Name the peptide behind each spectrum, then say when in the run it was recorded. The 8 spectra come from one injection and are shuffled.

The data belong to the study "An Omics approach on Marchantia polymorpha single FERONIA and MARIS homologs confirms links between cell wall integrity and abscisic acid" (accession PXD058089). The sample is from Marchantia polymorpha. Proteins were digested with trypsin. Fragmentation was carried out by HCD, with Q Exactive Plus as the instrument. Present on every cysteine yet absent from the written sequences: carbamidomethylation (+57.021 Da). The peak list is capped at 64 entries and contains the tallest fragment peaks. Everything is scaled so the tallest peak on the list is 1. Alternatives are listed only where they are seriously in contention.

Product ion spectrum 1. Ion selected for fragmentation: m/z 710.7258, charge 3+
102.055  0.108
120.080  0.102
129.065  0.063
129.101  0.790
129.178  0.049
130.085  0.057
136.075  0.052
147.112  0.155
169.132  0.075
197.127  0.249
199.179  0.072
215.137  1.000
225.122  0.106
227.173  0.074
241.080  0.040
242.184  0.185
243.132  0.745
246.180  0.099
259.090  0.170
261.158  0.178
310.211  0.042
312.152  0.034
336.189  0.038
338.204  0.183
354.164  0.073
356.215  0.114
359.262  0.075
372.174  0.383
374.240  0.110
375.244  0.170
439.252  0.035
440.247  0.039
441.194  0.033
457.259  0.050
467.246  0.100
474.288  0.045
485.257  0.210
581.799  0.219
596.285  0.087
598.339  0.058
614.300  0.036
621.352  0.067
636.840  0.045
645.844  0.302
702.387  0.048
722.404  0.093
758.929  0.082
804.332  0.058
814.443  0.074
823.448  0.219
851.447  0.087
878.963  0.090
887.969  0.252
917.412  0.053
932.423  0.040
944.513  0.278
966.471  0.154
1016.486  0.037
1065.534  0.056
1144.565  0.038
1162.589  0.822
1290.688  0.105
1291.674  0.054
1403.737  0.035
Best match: EILEELLKPVDETFDLVK (very high, 99%)
Peak identities: 215.14 [a2]; 1162.59 [y10]; 129.10 [y1-18]; 243.13 [b2]; 372.17 [int. LEE]; 645.84 [y11^2]; 944.51 [y16^2]; 887.97 [y15^2]; 197.13 [int. PV]; 581.80 [y10^2]; 823.45 [y14^2]; 485.26 [b4]; 242.18 [int. LK]; 338.20 [b3-18]; 259.09 [int. EE]; 147.11 [y1]; 966.47 [y8]; 356.22 [b3]; 102.06 [a1]; 225.12 [b2-18]; 1290.69 [y11]; 120.08 [imm(F)]; 467.25 [b4-18]; 246.18 [y2]; 722.40 [y6]; 878.96 [y15-18^2]; 851.45 [y7]; 596.29 [b5-18]; 758.93 [y13^2]; 169.13 [int. PV-28]; 359.26 [y3]; 227.17 [int. IL]; 814.44 [y14-18^2]; 354.16 [int. LEE-18]; 199.18 [int. IL-28]; 621.35 [y5]; 130.09 [y1-17]; 1065.53 [y9]; 457.26 [y4-17]; 702.39 [y12^2]; 474.29 [y4]; 636.84 [y11-18^2]; 241.08 [int. EE-18]; 440.25 [int. KPVD]; 614.30 [b5]; 312.15 [int. PVD]; 441.19 [int. PVDE]
RT (min): 97.9

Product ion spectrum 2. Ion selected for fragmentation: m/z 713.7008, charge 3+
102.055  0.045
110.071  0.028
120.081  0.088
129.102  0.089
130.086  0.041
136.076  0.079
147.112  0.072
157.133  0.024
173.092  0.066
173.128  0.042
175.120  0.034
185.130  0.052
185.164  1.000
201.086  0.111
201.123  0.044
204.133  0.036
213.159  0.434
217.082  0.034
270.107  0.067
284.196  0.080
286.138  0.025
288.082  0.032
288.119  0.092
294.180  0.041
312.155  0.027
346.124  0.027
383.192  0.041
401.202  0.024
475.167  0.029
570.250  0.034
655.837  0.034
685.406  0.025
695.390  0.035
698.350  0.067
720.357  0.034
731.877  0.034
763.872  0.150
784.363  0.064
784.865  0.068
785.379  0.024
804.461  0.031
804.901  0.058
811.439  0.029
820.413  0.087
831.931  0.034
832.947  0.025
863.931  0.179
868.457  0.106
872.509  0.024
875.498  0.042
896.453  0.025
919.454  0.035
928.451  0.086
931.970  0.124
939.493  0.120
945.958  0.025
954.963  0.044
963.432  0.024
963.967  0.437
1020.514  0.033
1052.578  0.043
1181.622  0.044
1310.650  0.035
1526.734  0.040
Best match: VIAESLSEEEIAGLKEM(ox)FK (very high, 99%)
Peak identities: 185.16 [a2]; 963.97 [y17^2]; 213.16 [b2]; 863.93 [y15^2]; 763.87 [y13^2]; 931.97 [y17-64^2]; 939.49 [y8]; 201.09 [int. AE]; 868.46 [y7]; 288.12 [int. AES]; 129.10 [y1-18]; 120.08 [imm(F)]; 820.41 [y14^2]; 928.45 [y16^2]; 284.20 [b3]; 147.11 [y1]; 698.35 [y5]; 270.11 [int. AES-18]; 173.09 [int. AE-28]; 185.13 [int. IA]; 102.06 [imm(E)]; 954.96 [y17-18^2]; 201.12 [int. SL]; 1181.62 [y10]; 1052.58 [y9]; 173.13 [int. SL-28]; 875.50 [y8-64]; 294.18 [y2]; 130.09 [y1-17]; 1526.73 [y13]; 919.45 [y16-18^2]; 217.08 [int. ES]; 655.84 [y11^2]; 831.93 [y15-64^2]; 731.88 [y13-64^2]; 720.36 [y12^2]; 1020.51 [y18^2]; 804.46 [y7-64]; 811.44 [y6]; 475.17 [int. SEEE]; 346.12 [int. SEE]; 896.45 [y16-64^2]; 401.20 [int. IAES]; 157.13 [int. IA-28]
RT (min): 83.0

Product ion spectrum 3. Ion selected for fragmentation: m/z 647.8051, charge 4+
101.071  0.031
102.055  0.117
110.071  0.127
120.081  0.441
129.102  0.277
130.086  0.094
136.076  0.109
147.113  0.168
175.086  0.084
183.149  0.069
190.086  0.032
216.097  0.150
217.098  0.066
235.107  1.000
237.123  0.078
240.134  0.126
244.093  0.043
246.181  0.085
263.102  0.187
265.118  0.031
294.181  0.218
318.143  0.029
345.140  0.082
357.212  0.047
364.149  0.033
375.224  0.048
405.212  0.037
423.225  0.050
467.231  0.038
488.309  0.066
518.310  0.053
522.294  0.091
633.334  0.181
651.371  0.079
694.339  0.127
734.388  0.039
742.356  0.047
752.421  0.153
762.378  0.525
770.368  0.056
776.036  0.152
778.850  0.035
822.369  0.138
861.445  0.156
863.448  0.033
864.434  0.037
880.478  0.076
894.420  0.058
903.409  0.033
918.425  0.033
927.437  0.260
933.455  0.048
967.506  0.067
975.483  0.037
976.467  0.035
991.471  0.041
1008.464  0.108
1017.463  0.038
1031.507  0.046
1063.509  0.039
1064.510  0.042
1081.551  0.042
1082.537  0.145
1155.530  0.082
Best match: DFTNEKPISYTHFNAEGDVEFK (very high, 99%)
Peak identities: 235.11 [a2]; 120.08 [imm(F)]; 129.10 [y1-18]; 927.44 [y16^2]; 294.18 [y2]; 263.10 [b2]; 147.11 [y1]; 776.04 [y20^3]; 216.10 [int. TN]; 822.37 [y14^2]; 110.07 [imm(H)]; 694.34 [y6]; 102.06 [imm(E)]; 136.08 [imm(Y)]; 1008.46 [y9]; 130.09 [y1-17]; 522.29 [y4]; 345.14 [int. TNE]; 1155.53 [y10]; 237.12 [int. YT-28]; 894.42 [y8]; 423.23 [y3]; 742.36 [y19^3]; 244.09 [int. NE]; 405.21 [y3-18]; 778.85 [y13^2]; 364.15 [b3]; 918.43 [y16-18^2]; 265.12 [int. YT]
Another precursor seems to contribute: RLTFDEVNSQTYLEVK (3+), giving 246.18 [y2]; 375.22 [y3]; 488.31 [y4]; 518.31 [b4]; 633.33 [b5]; 651.37 [y5]; 752.42 [y6]; 762.38 [b6]; 861.45 [b7]; 880.48 [y7]; 967.51 [y8]; 975.48 [b8]; 1081.55 [y9]
RT (min): 77.4

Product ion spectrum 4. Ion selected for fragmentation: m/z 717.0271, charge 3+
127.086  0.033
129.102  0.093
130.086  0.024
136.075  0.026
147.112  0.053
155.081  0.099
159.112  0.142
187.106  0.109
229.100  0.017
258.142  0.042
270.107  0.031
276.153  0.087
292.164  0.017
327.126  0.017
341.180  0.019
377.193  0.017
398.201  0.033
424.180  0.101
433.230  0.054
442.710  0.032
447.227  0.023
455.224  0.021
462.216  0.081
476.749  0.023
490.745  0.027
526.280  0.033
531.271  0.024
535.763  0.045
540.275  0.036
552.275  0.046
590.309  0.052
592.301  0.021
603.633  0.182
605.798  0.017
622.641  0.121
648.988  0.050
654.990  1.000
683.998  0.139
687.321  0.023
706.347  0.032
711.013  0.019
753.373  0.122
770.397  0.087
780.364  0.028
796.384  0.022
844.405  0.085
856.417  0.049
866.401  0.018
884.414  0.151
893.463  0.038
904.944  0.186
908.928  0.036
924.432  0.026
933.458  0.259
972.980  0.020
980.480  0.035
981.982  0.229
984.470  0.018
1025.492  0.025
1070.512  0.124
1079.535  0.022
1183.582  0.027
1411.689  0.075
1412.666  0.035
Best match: VSPGPGDKPMISVMYKGEEK (very high, 99%)
Peak identities: 654.99 [y18^3]; 933.46 [y17^2]; 981.98 [y18^2]; 904.94 [y16^2]; 884.41 [y7]; 159.11 [a2]; 684.00 [y19^3]; 1070.51 [y9]; 753.37 [y6]; 622.64 [y17^3]; 187.11 [b2]; 424.18 [int. PGPGD]; 155.08 [int. PG]; 129.10 [y1-18]; 770.40 [y13^2]; 276.15 [y2]; 462.22 [y4]; 1411.69 [y12]; 147.11 [y1]; 590.31 [y5]; 856.42 [y15^2]; 552.28 [int. PGPGDK]; 535.76 [y9^2]; 258.14 [y2-18]; 540.28 [b11^2]; 398.20 [int. PGDK]; 127.09 [int. PG-28]; 706.35 [y12^2]; 442.71 [y7^2]; 270.11 [int. PGD]; 136.08 [imm(Y)]; 1025.49 [y19^2]; 130.09 [y1-17]; 531.27 [b11-18^2]; 592.30 [y10^2]; 972.98 [y18-18^2]; 711.01 [precursor-18^3]; 341.18 [b4]; 866.40 [y7-18]; 292.16 [int. YK]; 377.19 [y6^2]; 229.10 [int. PM]; 327.13 [int. GPGD]
RT (min): 58.8

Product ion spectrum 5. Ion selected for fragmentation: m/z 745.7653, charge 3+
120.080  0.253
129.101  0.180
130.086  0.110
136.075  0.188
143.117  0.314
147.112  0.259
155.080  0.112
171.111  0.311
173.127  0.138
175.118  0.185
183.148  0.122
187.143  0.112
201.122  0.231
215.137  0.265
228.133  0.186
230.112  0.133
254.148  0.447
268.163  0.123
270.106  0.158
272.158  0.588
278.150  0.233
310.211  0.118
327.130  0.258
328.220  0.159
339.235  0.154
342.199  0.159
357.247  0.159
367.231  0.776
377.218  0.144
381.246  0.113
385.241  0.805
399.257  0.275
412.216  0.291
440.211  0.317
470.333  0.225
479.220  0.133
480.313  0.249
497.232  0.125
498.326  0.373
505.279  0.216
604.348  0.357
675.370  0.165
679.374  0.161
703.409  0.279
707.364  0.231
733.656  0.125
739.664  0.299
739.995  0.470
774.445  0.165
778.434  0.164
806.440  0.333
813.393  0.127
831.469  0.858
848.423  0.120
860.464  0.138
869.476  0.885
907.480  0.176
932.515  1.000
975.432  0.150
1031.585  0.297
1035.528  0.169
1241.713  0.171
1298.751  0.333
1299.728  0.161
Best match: AVTLLPGDGIGPLVTGAVVQVMK (very high, 99%)
Peak identities: 932.52 [y9]; 869.48 [y18^2]; 831.47 [y8]; 385.24 [b4]; 367.23 [b4-18]; 272.16 [b3]; 254.15 [b3-18]; 498.33 [b5]; 604.35 [y5]; 806.44 [b9-18]; 1298.75 [y13]; 440.21 [int. PGDGI]; 143.12 [a2]; 171.11 [b2]; 1031.59 [y10]; 703.41 [y6]; 215.14 [int. TL]; 147.11 [y1]; 327.13 [int. PGDG]; 480.31 [b5-18]; 278.15 [y2]; 201.12 [int. VT]; 470.33 [a5]; 505.28 [y4]; 228.13 [int. VQ]; 129.10 [y1-18]; 1241.71 [y12]; 774.45 [y7]; 328.22 [int. TLL]; 357.25 [a4]; 270.11 [int. PGD]; 377.22 [y3]; 860.46 [y18-18^2]; 173.13 [int. VT-28]; 230.11 [int. TGA]; 497.23 [int. PGDGIG]; 268.16 [int. LPG]; 310.21 [int. PLV]; 381.25 [int. LLPG]; 155.08 [int. PG]; 187.14 [int. TL-28]; 130.09 [y1-17]
RT (min): 98.1

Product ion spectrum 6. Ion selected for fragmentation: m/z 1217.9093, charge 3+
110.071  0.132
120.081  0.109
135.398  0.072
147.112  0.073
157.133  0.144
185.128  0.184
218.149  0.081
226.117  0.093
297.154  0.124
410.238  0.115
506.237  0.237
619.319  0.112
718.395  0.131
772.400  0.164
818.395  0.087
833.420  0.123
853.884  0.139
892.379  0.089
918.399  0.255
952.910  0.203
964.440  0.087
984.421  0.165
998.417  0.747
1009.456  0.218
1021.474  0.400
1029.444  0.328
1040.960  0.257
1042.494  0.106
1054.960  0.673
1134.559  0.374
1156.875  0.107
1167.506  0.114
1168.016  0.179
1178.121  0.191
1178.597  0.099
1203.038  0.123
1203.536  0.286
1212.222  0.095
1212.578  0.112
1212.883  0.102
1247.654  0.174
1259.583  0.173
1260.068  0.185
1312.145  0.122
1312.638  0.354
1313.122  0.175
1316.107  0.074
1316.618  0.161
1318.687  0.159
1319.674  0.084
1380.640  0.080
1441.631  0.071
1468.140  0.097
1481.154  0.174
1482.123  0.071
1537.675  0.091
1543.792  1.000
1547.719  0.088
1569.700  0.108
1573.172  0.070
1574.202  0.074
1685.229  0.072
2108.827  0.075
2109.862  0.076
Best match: AIVDCGFEHPSEVQHECIPQAILGMDVICQAK (very high, 99%)
Peak identities: 1543.79 [y14]; 998.42 [b17^2]; 1054.96 [b18^2]; 1021.47 [y9]; 1134.56 [y10]; 1312.64 [y23^2+i]; 1029.44 [b9]; 1203.54 [b21^2+i]; 918.40 [b16^2]; 506.24 [y4]; 185.13 [b2]; 1168.02 [b20^2+i]; 1247.65 [y11]; 1259.58 [b22^2]; 772.40 [y14^2]; 1316.62 [b23^2+i]; 1318.69 [y12]; 157.13 [a2]; 853.88 [b15^2]; 110.07 [imm(H)]; 718.40 [y6]; 297.15 [int. PQA]; 833.42 [y7]; 1203.04 [b21^2]; 1312.15 [y23^2]; 410.24 [int. IPQA]; 1167.51 [b20^2]; 619.32 [y5]; 120.08 [imm(F)]; 1569.70 [b14]; 1212.22 [precursor-17^3]; 226.12 [int. PQ]; 892.38 [b8]; 964.44 [y8]; 218.15 [y2]; 1380.64 [y24^2]; 1316.11 [b23^2]; 147.11 [y1]; 1441.63 [b13]
RT (min): 86.8

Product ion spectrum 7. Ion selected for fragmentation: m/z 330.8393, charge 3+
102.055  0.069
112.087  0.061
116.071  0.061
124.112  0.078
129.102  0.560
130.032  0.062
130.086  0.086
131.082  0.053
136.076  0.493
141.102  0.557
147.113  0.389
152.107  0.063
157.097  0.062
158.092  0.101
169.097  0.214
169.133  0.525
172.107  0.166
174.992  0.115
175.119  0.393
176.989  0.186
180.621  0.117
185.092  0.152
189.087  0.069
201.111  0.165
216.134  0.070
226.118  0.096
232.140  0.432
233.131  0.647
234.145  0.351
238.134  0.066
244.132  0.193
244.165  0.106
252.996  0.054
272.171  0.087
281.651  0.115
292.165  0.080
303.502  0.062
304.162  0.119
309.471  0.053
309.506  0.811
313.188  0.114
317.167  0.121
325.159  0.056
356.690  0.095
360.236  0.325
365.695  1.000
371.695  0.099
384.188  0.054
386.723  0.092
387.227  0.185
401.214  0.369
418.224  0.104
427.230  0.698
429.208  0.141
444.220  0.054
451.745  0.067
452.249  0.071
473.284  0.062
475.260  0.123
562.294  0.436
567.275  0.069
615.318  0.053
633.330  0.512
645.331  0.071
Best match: M(ox)IPASDKGR (very high, 99%)
Peak identities: 365.70 [y7^2]; 309.51 [precursor-64^3]; 233.13 [a2]; 633.33 [y6]; 562.29 [y5]; 232.14 [y2]; 175.12 [y1]; 360.24 [y3]; 244.13 [y7^3]; 172.11 [y3-17^2]; 475.26 [y4]; 317.17 [y6^2]; 180.62 [y3^2]; 281.65 [y5^2]; 158.09 [y1-17]; 356.69 [y7-18^2]; 452.25 [b5-64]; 567.28 [b6-64]; 238.13 [y4^2]; 112.09 [imm(R-17)]; 615.32 [y6-18]
RT (min): 6.6

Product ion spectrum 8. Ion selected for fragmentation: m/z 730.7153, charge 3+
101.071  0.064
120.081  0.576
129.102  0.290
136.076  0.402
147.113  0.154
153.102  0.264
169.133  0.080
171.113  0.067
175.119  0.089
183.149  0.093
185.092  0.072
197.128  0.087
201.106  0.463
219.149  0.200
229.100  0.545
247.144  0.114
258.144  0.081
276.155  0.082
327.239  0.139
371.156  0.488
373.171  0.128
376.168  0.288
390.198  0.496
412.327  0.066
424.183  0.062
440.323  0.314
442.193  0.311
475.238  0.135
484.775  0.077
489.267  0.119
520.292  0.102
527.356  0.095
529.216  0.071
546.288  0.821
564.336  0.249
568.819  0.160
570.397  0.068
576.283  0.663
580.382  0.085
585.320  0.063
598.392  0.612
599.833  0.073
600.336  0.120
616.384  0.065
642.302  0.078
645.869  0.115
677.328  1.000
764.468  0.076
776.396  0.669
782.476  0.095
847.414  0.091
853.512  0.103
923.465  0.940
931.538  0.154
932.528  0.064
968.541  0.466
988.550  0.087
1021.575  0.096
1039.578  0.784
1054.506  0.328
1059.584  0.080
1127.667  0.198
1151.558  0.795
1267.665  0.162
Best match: KVVISAPSADAPMFVMGVNEK (very high, 99%)
Peak identities: 677.33 [y6]; 923.47 [y8]; 546.29 [y5]; 1151.56 [y10]; 1039.58 [b11]; 776.40 [y7]; 576.28 [y10^2]; 598.39 [b6]; 120.08 [imm(F)]; 229.10 [int. PM]; 390.20 [y3]; 371.16 [int. PSAD]; 968.54 [b10]; 201.11 [int. PM-28]; 1054.51 [y9]; 440.32 [b4]; 442.19 [int. PSADA]; 129.10 [y1-18]; 376.17 [int. PMF]; 219.15 [int. FV-28]; 1267.67 [b13]; 568.82 [b12^2]; 147.11 [y1]; 327.24 [b3]; 475.24 [int. PMFV]; 373.17 [y3-17]; 489.27 [y4]; 247.14 [int. FV]; 853.51 [b9]; 520.29 [b11^2]; 1021.58 [b11-18]; 527.36 [b5]; 782.48 [b8]; 580.38 [b6-18]; 276.16 [y2]; 258.14 [y2-18]; 484.78 [b10^2]; 764.47 [b8-18]; 185.09 [int. PS]; 570.40 [a6]; 412.33 [a4]
RT (min): 81.3